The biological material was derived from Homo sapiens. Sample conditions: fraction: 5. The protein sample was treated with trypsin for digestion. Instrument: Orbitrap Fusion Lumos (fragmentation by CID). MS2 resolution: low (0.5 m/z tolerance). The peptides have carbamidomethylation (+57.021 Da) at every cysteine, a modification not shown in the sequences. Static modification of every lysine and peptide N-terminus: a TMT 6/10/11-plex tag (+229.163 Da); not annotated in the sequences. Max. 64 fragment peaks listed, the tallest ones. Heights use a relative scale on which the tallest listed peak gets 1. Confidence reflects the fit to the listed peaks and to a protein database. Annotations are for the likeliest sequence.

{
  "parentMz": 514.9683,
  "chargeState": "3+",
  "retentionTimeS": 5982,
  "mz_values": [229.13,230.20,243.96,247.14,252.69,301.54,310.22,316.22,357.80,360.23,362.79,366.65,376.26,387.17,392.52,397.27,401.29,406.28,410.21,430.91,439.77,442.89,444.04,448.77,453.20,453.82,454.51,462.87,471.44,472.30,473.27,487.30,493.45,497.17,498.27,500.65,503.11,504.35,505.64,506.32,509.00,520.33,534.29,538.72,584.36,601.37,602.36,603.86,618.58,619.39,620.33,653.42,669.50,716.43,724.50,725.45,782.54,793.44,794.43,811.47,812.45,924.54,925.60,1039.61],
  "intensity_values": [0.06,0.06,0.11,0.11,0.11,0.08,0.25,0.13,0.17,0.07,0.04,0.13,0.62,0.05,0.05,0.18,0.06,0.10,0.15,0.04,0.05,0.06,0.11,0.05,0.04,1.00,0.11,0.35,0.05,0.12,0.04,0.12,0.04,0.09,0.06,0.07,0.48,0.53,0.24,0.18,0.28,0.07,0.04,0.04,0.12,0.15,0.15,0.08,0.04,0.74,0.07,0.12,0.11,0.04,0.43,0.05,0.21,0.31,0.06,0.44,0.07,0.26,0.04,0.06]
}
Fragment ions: 252.69 = y(2)++, 310.22 = y(3)++, 357.80 = y(4)-H2O++, 362.79 = b(4)++, 366.65 = y(4)++, 376.26 = y(1)+, 397.27 = b(5)-H2O++, 401.29 = y(5)-H2O++, 406.28 = b(5)++, 410.21 = y(5)++, 453.82 = b(6)-H2O++, 462.87 = b(6)++, 487.30 = y(2)-NH3+, 504.35 = y(2)+, 506.32 = b(2)+, 509.00 = precursor-H2O+++, 520.33 = b(7)++, 584.36 = b(8)++, 601.37 = y(3)-H2O+, 619.39 = y(3)+, 620.33 = y(3)+ isotope, 653.42 = b(3)+, 724.50 = b(4)+, 725.45 = b(4)+ isotope, 793.44 = b(5)-H2O+, 794.43 = b(5)-H2O+ isotope, 811.47 = b(5)+, 812.45 = b(5)+ isotope, 924.54 = b(6)+, 925.60 = b(6)+ isotope, 1039.61 = b(7)+
Call: YIFASLDQK
Assignment confidence: secure
Also possible: none
Mods: only the fixed ones | Elemental formula: C67[13C]8H117N13[15N]2O19 | Precursor mass error: -1.8 ppm | Matched intensity: 70% | Backbone bonds with an ion: 7 of 8 | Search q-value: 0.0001 | Protein match: A-kinase anchor protein 13 (AKAP13, Q12802) | Residues: 2269-2277 | Species: Homo sapiens | Observed mass: 1541.883 Da